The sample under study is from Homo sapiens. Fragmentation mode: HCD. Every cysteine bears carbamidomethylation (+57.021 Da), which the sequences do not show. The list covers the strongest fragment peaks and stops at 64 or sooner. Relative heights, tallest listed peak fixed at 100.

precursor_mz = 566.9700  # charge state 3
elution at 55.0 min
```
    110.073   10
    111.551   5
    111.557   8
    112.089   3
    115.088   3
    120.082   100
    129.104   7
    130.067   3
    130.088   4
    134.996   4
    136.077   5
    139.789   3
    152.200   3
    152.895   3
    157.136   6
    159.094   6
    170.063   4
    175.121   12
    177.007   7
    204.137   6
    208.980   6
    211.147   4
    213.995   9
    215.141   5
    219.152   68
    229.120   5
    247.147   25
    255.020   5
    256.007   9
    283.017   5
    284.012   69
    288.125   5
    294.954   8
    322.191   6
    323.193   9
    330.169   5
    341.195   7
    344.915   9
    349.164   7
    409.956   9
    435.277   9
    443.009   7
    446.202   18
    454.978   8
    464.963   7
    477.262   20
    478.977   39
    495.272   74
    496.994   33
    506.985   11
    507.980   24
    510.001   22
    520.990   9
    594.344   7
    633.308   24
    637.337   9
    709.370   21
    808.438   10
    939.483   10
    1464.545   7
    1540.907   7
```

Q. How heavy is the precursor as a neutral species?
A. 1697.888 Da = 3 × (m/z − 1.00728).

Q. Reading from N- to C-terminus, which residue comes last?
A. K (lysine).

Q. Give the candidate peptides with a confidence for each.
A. FVLATDLMVDVPGHGK 0.99

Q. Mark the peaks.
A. immonium H = 110.073; immonium F = 120.082; y1-H2O = 129.104; y1-NH3 = 130.088; y2 = 204.137; a2 = 219.152; internal-DL = 229.120; b2 = 247.147; internal-TDL = 330.169; y3 = 341.195; internal-PGHG = 349.164; y5 = 495.272; y6 = 594.344; y7 = 709.370; y8 = 808.438; y9 = 939.483

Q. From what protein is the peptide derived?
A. Trans-3-hydroxy-L-proline dehydratase (L3HYPDH, Q96EM0), residues 165 to 180.

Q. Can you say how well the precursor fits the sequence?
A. The theoretical value, m/z 566.9676, yields a relative error of +4.2 ppm.